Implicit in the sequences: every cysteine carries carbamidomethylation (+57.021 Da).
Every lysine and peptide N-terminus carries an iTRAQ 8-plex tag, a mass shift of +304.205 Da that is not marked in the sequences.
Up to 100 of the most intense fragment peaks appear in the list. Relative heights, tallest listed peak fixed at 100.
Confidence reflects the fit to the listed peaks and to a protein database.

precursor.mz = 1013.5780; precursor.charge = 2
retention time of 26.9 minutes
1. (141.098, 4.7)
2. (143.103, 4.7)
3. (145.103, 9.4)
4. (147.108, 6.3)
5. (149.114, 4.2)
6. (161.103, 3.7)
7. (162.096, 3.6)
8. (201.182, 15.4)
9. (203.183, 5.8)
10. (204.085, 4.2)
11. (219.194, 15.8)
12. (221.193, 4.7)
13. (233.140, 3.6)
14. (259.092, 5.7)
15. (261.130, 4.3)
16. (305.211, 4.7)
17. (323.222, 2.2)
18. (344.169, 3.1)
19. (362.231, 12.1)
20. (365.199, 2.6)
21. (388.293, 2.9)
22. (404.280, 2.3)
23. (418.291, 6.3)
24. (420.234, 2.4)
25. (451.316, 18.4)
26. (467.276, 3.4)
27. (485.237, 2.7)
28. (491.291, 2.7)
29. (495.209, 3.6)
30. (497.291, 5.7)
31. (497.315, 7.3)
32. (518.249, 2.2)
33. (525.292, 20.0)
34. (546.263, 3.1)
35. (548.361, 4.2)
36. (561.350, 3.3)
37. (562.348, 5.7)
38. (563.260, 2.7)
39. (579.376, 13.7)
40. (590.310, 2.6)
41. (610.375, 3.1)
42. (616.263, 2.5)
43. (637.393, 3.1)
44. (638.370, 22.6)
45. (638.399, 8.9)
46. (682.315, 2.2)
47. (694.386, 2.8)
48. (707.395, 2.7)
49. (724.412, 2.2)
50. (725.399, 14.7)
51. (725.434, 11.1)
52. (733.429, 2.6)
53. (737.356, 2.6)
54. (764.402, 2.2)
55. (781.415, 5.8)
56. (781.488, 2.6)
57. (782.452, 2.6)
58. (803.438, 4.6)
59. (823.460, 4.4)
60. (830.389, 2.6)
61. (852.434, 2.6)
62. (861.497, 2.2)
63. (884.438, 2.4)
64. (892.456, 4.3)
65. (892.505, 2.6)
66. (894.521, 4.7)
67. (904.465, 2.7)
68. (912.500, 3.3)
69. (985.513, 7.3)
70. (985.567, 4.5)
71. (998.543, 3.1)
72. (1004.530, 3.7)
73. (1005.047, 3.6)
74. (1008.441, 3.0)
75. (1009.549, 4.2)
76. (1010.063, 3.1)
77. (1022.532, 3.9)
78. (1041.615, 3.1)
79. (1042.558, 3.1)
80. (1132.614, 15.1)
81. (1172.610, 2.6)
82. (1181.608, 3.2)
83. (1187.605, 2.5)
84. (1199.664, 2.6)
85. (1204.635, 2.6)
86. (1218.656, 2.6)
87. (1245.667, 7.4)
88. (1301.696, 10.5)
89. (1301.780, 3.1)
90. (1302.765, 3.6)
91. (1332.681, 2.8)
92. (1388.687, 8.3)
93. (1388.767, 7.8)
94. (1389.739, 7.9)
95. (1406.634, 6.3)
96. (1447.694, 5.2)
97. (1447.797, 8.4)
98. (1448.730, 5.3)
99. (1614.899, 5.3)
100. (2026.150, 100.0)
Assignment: GYISPYFISDQK 99%
Mods: only the fixed ones | Molecular formula: C81[13C]14H144N20[15N]2O26 | Calculated mass: 2025.1033 Da | Mass error: +18.8 ppm | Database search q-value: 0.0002 | Neutral mass: 2025.141 Da | Order not fixed by the main ion series: none
Identified fragments:
whole tag: 305.211
b1: 362.231
y1: 451.316
a2: 497.291
b2: 525.292
y2-NH3: 562.348
y2: 579.376
a3: 610.375
b3: 638.370
y3: 694.386
b4-H2O: 707.395
b4: 725.399
y4-NH3: 764.402
y4: 781.415
y5: 894.521
b6: 985.513
parent-H2O^2: 1004.530
parent-NH3^2: 1005.047
b7: 1132.614
y7-NH3: 1187.605
y7: 1204.635
b8: 1245.667
y8: 1301.696
b9: 1332.681

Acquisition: The sample is from Arachis hypogaea. The sample: run type: fraction series; material: shell; extract: high-pH reversed-phase peptide fraction; itraq channels: mixed treatment conditions. The protease here was trypsin. MS instrument: TripleTOF 5600.